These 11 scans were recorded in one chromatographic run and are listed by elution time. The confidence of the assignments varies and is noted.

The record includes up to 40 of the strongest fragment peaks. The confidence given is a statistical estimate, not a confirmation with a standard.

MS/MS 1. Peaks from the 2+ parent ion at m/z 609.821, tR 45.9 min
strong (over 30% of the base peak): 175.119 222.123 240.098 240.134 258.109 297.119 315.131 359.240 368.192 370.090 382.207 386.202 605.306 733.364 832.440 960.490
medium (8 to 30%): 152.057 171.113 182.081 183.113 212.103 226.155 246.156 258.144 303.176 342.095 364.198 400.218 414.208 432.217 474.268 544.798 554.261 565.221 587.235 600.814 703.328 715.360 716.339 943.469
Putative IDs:
#1 EKQVQMDIAR via the M+1 peak | highly likely
Modifications: none
Fragment ions:
mz,ion
175.119,y(1)+
246.156,y(2)+
359.240,y(3)+
474.268,y(4)+
605.306,y(5)+
733.364,y(6)+
832.440,y(7)+
960.490,y(8)+
544.798,y(9)++
258.144,b(2)+
386.202,b(3)+
715.360,y(6)-H2O+
716.339,y(6)-NH3+
943.469,y(8)-NH3+
240.134,b(2)-H2O+
368.192,b(3)-H2O+
600.814,parent-NH3++

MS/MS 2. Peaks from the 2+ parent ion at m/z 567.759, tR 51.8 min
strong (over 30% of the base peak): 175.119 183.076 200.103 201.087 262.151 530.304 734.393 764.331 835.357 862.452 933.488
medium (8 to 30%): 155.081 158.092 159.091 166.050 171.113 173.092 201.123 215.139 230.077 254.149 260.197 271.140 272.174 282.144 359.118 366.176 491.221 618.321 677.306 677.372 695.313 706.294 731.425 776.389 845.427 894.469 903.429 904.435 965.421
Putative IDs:
#1 EAVASWNDSR | highly likely
Modifications: none | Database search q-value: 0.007
Fragment ions:
mz,ion
175.119,y(1)+
262.151,y(2)+
491.221,y(4)+
677.306,y(5)+
764.331,y(6)+
201.087,b(2)+
158.092,y(1)-NH3+
183.076,b(2)-H2O+
282.144,b(3)-H2O+
173.092,a(2)+
159.091,imm. W
Looks chimeric with: AQAQGFGGQIR/2 at m/z 566.80, with b(2)+ 200.103, b(3)+ 271.140, y(5)+ 530.304, y(6)+ 677.372, y(7)+ 734.393, y(8)+ 862.452, y(9)+ 933.488

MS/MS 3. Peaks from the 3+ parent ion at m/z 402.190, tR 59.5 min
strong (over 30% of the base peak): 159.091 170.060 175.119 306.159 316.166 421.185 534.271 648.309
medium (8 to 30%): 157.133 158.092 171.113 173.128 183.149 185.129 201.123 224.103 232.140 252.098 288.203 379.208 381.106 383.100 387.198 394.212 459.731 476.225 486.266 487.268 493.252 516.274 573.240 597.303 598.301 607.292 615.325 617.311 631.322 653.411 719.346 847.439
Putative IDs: unknown

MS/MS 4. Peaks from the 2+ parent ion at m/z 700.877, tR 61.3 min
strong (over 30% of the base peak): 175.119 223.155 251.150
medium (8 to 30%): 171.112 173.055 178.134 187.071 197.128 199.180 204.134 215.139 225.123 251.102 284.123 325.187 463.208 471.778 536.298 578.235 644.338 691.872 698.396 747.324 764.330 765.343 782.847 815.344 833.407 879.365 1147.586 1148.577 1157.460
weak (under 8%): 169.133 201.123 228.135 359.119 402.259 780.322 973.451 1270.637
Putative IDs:
#1 ISEENLAIEARR | highly likely
Modifications: none | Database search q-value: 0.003 | Species: Ruegeria pomeroyi
Fragment ions:
mz,ion
175.119,y(1)+
402.259,y(3)+
471.778,y(8)++
536.298,y(9)++
644.338,y(11)++
201.123,b(2)+
698.396,y(6)-NH3+
1270.637,y(11)-NH3+
691.872,parent-H2O++

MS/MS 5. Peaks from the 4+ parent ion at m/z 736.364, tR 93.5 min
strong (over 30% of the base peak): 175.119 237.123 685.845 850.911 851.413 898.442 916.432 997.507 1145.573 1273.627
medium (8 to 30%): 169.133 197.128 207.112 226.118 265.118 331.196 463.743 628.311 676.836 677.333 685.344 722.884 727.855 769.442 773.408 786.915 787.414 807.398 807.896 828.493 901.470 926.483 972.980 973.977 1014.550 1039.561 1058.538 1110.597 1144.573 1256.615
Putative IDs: none found

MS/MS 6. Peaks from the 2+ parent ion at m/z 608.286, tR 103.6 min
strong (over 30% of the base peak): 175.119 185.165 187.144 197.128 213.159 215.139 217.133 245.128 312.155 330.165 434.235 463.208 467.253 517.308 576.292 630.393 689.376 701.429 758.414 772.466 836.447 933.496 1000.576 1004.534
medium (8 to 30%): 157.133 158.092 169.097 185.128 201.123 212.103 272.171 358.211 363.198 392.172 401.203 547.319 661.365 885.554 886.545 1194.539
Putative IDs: none found
Seems to contain ions of: LTDLAAISALAR/2 at m/z 607.86, with y(1)+ 175.119, b(2)+ 215.139, b(3)+ 330.165, y(5)+ 517.308, y(6)+ 630.393, y(7)+ 701.429, y(8)+ 772.466, y(9)+ 885.554, y(10)+ 1000.576

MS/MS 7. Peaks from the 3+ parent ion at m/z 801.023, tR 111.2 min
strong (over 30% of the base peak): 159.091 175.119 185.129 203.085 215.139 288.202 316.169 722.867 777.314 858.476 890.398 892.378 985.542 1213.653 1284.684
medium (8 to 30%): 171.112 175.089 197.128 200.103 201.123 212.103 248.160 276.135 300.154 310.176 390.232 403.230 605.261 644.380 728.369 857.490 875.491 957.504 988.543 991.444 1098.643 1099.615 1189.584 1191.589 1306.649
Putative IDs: none found
Seems to contain ions of: MAIADLQNVQIDLR/2 at m/z 800.43, with y(1)+ 175.119, b(2)+ 203.085, y(2)+ 288.202, b(3)+ 316.169, y(3)+ 403.230, y(8)+ 985.542, y(10)+ 1213.653, y(11)+ 1284.684

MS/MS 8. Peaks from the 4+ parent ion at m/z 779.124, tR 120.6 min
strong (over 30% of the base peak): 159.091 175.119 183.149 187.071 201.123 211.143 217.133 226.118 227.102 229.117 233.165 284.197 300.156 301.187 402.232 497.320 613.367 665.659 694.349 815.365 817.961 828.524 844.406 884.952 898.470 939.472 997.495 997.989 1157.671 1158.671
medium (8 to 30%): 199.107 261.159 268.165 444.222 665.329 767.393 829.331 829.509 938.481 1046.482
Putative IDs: unassigned

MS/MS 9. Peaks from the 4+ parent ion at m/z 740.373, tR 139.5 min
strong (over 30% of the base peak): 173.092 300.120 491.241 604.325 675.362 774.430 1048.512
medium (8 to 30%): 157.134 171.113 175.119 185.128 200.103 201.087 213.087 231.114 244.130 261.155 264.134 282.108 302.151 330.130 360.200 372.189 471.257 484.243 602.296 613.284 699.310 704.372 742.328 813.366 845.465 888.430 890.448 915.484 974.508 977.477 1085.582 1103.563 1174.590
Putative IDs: no peptide assigned
Seems to contain ions of: TAAQVMTANPTTIAPDSLAEEAVAIMNAR/4 at m/z 740.12, with b(2)+ 173.092, y(1)+ 175.119, b(3)+ 244.130, y(3)+ 360.200, b(4)+ 372.189, b(5)+ 471.257, y(4)+ 491.241, b(6)+ 602.296, y(5)+ 604.325, y(6)+ 675.362, y(7)+ 774.430, y(8)+ 845.465, b(9)+ 888.430, y(9)+ 974.508, y(11)+ 1174.590

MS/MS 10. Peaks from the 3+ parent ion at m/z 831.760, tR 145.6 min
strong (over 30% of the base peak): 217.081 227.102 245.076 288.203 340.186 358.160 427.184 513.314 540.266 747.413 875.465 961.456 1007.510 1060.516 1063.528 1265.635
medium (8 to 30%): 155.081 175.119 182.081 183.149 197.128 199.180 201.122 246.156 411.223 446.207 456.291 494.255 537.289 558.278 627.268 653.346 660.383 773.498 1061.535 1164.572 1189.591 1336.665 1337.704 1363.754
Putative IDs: no peptide assigned

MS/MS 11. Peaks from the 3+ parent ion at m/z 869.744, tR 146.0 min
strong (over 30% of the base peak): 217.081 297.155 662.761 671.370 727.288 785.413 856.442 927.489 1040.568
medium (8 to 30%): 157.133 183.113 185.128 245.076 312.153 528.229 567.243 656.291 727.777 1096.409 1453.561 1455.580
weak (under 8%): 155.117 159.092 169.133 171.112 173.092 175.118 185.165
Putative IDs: not identified

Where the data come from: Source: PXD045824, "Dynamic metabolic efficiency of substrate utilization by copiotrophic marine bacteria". Species in the dataset: Alteromonas macleodii and Ruegeria pomeroyi DSS-3. Sample details: strain: DSS-3; material: cells; medium: acetate. enzyme=trypsin. Instrument | Orbitrap Fusion.